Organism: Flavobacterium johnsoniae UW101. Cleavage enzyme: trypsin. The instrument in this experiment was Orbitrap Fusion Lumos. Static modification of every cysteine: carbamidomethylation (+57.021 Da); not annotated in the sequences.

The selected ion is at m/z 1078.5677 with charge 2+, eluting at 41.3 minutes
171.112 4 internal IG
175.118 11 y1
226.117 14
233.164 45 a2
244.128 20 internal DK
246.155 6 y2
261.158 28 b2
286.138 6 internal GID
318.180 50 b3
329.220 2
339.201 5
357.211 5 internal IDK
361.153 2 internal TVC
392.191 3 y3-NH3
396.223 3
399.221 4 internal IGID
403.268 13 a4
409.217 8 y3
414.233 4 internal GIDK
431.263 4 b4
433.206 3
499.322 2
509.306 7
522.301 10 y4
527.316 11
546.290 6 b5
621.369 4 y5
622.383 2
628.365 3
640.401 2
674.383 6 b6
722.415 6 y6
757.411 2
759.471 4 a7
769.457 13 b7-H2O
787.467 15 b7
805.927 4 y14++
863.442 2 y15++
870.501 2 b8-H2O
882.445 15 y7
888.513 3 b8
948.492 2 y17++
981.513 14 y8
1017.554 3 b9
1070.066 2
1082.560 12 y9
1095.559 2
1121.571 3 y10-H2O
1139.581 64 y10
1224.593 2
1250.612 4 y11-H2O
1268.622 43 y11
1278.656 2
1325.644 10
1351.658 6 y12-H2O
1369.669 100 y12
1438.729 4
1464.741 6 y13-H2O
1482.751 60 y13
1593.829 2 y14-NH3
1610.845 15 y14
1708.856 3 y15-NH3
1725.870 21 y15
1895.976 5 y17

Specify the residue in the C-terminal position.
Arginine, symbol R.

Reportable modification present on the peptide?
No reportable modification.

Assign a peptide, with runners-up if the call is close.
FIGIDKLTEGTVCTVLYAR (0.99)

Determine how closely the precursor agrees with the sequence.
Compared with the calculated m/z (1078.5746), the error amounts to -6.4 ppm.

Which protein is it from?
Nucleotidyl transferase (Fjoh_0347, A5FN42), residues 81 to 99.

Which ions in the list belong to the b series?
b2, b3, b4, b5, b6, b7, b8 and b9.

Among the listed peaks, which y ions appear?
y1, y2, y3, y4, y5, y6, y7, y8, y9, y10, y11, y12, y13, y14, y15 and y17.